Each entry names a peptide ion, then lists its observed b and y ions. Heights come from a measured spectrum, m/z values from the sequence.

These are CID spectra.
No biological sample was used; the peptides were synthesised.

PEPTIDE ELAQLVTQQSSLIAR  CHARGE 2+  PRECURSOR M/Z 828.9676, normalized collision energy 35
1482.816: 5 = b14; 1414.801: 3 = y13; 1411.779: 24 = b13; 1343.764: 3 = y12; 1298.695: 12 = b12;
1215.706: 18 = y11; 1185.611: 4 = b11; 1102.621: 44 = y10; 1098.579: 11 = b10; 1011.547: 13 = b9;
1003.553: 100 = y9; 902.505: 23 = y8; 883.488: 11 = b8; 774.447: 30 = y7; 764.446: 2 = y14^2;
755.430: 8 = b7; 707.904: 9 = y13^2; 672.386: 13 = y12^2; 654.382: 33 = b6; 646.388: 27 = y6;
608.356: 4 = y11^2; 559.356: 17 = y5; 555.314: 12 = b5; 472.324: 13 = y4; 442.230: 4 = b4;
359.240: 17 = y3; 314.171: 1 = b3; 246.156: 8 = y2

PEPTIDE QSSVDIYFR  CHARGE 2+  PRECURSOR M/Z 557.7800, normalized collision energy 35
986.494: 2 = y8; 899.462: 15 = y7; 812.430: 7 = y6; 713.362: 62 = y5; 630.309: 2 = b6;
598.335: 30 = y4; 517.225: 3 = b5; 485.251: 100 = y3; 450.235: 2 = y7^2; 406.719: 1 = y6^2;
402.198: 2 = b4; 357.184: 12 = y5^2; 322.187: 24 = y2; 303.130: 1 = b3; 216.098: 4 = b2;
175.119: 4 = y1

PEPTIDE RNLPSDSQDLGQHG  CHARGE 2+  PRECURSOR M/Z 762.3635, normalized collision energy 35
1367.619: 1 = y13; 1311.629: 65 = b12; 1253.576: 2 = y12; 1183.570: 12 = b11; 1140.492: 12 = y11;
1126.549: 17 = b10; 1043.439: 2 = y10; 1013.465: 100 = b9; 956.407: 3 = y9; 898.438: 8 = b8;
841.380: 53 = y8; 770.379: 1 = b7; 754.348: 9 = y7; 724.847: 57 = b13^2; 684.313: 25 = y13^2;
683.347: 82 = b6; 626.289: 7 = y6; 592.289: 4 = b11^2; 570.749: 2 = y11^2; 568.320: 2 = b5;
563.778: 2 = b10^2; 511.262: 51 = y5; 507.236: 3 = b9^2; 481.288: 3 = b4; 449.723: 3 = b8^2;
398.178: 12 = y4; 384.235: 6 = b3; 271.151: 3 = b2; 213.098: 1 = y2

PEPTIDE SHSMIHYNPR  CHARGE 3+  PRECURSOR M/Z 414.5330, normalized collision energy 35
799.421: 2 = y6; 693.314: 3 = b6; 686.337: 9 = y5; 577.780: 2 = y9^2; 556.255: 12 = b5;
549.278: 52 = y4; 509.250: 100 = y8^2; 485.714: 5 = b8^2; 465.734: 14 = y7^2; 443.171: 3 = b4;
428.692: 4 = b7^2; 400.214: 9 = y6^2; 386.215: 61 = y3; 347.160: 22 = b6^2; 343.672: 25 = y5^2;
312.130: 2 = b3; 275.143: 2 = y4^2; 272.172: 7 = y2; 225.098: 32 = b2; 175.119: 2 = y1;
136.589: 2 = y2^2

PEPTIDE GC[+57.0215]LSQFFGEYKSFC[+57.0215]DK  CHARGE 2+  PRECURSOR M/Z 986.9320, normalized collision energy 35
1826.751: 13 = b15; 1755.805: 2 = y14; 1711.724: 12 = b14; 1642.721: 22 = y13; 1555.689: 10 = y12;
1551.694: 19 = b13; 1427.630: 65 = y11; 1404.625: 13 = b12; 1317.593: 14 = b11; 1280.562: 79 = y10;
1189.498: 20 = b10; 1133.493: 100 = y9; 1076.472: 15 = y8; 1026.435: 20 = b9; 958.421: 27 = y15^2;
947.429: 69 = y7; 913.879: 22 = b15^2; 897.392: 7 = b8; 878.406: 28 = y14^2; 856.366: 9 = b14^2;
840.371: 20 = b7; 821.864: 33 = y13^2; 784.366: 36 = y6; 778.348: 6 = y12^2; 776.350: 9 = b13^2;
714.319: 8 = y11^2; 702.816: 4 = b12^2; 693.302: 10 = b6; 659.300: 4 = b11^2; 656.271: 50 = y5;
569.239: 13 = y4; 567.250: 3 = y9^2; 546.234: 4 = b5; 422.170: 8 = y3; 418.175: 4 = b4;
331.143: 3 = b3

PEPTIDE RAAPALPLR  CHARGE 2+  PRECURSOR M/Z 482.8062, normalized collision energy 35
808.504: 43 = y8; 790.493: 62 = b8; 737.467: 24 = y7; 677.409: 1 = b7; 666.430: 31 = y6;
580.357: 100 = b6; 569.377: 3 = y5; 498.340: 3 = y4; 467.272: 11 = b5; 385.256: 12 = y3;
369.237: 9 = y7^2; 339.208: 2 = b7^2; 333.719: 8 = y6^2; 299.183: 5 = b3; 228.146: 7 = b2;
175.119: 40 = y1